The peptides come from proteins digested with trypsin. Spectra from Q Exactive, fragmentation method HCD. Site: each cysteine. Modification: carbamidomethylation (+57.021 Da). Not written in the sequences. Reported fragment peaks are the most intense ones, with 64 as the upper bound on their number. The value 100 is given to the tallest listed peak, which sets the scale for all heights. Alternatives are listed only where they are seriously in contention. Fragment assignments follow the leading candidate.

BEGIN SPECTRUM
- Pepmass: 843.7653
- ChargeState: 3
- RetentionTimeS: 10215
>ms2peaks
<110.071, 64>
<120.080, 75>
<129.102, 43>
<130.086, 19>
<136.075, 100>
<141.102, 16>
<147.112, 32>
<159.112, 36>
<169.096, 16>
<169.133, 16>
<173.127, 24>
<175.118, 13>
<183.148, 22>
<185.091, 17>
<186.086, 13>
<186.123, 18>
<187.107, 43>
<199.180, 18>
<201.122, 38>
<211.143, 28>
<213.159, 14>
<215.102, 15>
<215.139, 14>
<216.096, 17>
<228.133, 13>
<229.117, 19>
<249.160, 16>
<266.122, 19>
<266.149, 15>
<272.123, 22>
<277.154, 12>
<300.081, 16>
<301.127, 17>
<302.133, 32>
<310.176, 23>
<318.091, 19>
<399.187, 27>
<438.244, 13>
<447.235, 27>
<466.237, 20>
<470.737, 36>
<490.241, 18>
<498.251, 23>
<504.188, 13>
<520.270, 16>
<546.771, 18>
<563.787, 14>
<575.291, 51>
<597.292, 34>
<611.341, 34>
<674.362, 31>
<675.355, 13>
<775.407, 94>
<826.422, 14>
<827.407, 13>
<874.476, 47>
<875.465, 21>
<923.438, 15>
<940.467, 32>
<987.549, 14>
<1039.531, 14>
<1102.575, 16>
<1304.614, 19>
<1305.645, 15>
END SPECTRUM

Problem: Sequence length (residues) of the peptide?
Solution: It has 24 residues.

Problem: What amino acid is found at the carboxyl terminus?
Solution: Lysine (K).

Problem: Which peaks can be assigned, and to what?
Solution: immonium H 110.071 | y1-H2O 129.102 | y1-NH3 130.086 | immonium Y 136.075 | y1 147.112 | SV-CO internal 159.112 | SV-H2O internal 169.096 | VT-CO internal 173.127 | a2 183.148 | PS internal 185.091 | SV internal 187.107 | VT internal 201.122 | b2 211.143 | LV internal 213.159 | VD internal 215.102 | TN internal 216.096 | VGA internal 228.133 | DL internal 229.117 | GAH internal 266.122 | DSD-H2O internal 300.081 | HY internal 301.127 | SVD internal 302.133 | y2 310.176 | DSD internal 318.091 | PSVD internal 399.187 | y3 447.235 | PSVDV internal 498.251 | y5 575.291 | b6 611.341 | y6 674.362 | y7 775.407 | b8 826.422 | y8 874.476 | b9-NH3 923.438 | b9 940.467 | y9 987.549 | b10 1039.531 | y10 1102.575

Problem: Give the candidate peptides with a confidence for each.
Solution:
* LPSVDVTNNVSVDSDLVTVGAHYK | 0.98